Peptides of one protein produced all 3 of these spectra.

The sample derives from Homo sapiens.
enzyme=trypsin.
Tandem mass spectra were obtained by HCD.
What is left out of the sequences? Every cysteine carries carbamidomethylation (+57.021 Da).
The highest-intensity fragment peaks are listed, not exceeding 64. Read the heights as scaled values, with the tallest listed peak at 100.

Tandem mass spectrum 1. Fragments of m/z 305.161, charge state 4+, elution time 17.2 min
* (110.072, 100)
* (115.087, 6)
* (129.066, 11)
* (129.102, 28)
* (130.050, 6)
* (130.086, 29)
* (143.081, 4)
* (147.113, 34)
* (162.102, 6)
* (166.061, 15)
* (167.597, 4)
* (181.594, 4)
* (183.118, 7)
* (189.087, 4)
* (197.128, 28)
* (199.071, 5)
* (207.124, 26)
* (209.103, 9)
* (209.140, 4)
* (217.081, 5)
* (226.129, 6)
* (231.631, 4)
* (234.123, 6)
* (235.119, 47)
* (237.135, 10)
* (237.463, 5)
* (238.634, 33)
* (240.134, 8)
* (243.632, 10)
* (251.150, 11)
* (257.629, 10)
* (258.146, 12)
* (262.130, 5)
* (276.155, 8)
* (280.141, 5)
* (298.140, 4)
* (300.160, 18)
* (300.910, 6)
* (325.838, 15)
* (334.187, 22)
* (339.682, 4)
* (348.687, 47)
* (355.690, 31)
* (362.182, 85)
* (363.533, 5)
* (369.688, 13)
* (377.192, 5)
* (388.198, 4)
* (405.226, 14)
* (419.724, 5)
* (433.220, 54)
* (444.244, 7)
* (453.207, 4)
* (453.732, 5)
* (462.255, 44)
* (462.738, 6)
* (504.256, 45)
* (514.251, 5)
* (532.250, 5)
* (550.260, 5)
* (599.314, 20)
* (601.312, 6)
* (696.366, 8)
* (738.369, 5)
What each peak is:
147.113: y1
276.155: y2
462.255: y4
231.631: y4++
599.314: y5
300.160: y5++
696.366: y6
348.687: y6++
419.724: y8++
325.838: y9+++
363.533: y10+++
129.102: y1-H2O
130.086: y1-NH3
258.146: y2-H2O
444.244: y4-H2O
339.682: y6-H2O++
362.182: b3-H2O
181.594: b3-H2O++
433.220: b4-H2O
504.256: b5-H2O
601.312: b6-H2O
738.369: b7-H2O
369.688: b7-H2O++
462.738: b9-H2O++
115.087: internal-AA-CO
143.081: internal-AA
189.087: internal-SE-CO
199.071: internal-SE-H2O
207.124: internal-PH-CO
209.103: internal-HA
209.140: internal-HV-CO
217.081: internal-SE
235.119: internal-PH
237.135: internal-HV
240.134: internal-AAP
251.150: internal-IH
280.141: internal-HAA
334.187: internal-PHV
377.192: internal-HAAP
405.226: internal-APHV
453.207: internal-HVSE
550.260: internal-PHVSE
110.072: imm. H
Shortlist: {"EIHAAPHVSEK": 0.99}

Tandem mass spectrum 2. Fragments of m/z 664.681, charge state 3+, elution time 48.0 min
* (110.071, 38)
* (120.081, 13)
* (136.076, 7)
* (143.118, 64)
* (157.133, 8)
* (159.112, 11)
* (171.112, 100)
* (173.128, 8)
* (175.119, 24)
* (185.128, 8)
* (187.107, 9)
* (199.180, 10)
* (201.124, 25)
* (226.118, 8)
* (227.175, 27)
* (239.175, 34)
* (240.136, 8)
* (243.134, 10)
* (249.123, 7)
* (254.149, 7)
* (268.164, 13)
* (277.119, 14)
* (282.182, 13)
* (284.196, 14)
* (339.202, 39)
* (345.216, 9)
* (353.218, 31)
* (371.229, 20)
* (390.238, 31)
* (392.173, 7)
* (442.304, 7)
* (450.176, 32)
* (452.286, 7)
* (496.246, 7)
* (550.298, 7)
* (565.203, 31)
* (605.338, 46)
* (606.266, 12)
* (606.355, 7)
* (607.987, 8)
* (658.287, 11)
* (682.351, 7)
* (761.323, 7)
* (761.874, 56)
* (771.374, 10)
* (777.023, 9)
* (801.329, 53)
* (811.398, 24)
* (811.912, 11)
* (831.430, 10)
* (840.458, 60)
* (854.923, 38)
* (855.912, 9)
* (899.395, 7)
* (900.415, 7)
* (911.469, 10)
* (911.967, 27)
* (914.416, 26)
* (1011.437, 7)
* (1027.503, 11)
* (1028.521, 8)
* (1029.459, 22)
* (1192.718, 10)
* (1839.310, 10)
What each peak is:
175.119: y1
450.176: y3
565.203: y4
801.329: y6
914.416: y7
1027.503: y8
761.874: y13++
854.923: y15++
911.469: y16++
171.112: b2
284.196: b3
371.229: b4
353.218: b4-H2O
452.286: b5-H2O
143.118: a2
157.133: internal-AL-CO
159.112: internal-SV-CO
173.128: internal-LS-CO
185.128: internal-AL
187.107: internal-SV
199.180: internal-LL-CO
201.124: internal-LS
227.175: internal-LL
110.071: imm. H
Shortlist: {"VALSVSASHLLLHVDCN[Deamidated]R": 0.99}

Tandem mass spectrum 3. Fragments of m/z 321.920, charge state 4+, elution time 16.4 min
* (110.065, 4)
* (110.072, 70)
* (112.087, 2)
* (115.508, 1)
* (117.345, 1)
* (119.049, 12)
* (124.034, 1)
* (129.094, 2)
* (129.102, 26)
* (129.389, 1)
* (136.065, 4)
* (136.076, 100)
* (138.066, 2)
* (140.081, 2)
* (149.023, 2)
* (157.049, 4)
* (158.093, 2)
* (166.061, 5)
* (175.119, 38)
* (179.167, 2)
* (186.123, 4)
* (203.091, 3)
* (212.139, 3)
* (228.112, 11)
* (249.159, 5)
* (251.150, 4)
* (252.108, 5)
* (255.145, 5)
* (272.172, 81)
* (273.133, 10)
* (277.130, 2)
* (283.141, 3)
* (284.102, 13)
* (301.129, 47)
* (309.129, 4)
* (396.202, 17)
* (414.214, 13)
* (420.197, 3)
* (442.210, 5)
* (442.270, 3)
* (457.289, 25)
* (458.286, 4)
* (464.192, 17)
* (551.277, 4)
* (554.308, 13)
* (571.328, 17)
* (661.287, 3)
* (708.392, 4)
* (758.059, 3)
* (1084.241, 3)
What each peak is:
175.119: y1
272.172: y2
457.289: y4
571.328: y5
708.392: y6
301.129: b2
464.192: b3
158.093: y1-NH3
255.145: y2-NH3
554.308: y5-NH3
273.133: a2
186.123: internal-GK
251.150: internal-IH
252.108: internal-HN
309.129: internal-HNG
414.214: internal-HYI
110.072: imm. H
112.087: imm. R-NH3
136.076: imm. Y
Shortlist: {"YHYIHNGKPR": 0.99}

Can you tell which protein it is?
Protein kinase C-binding protein NELL1 (NELL1, Q92832).

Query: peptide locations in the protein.
EIHAAPHVSEK (66-76), YHYIHNGKPR (127-136), VALSVSASHLLLHVDCNR (152-169).

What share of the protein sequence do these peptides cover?
That is 39 of 810 residues, so 5%.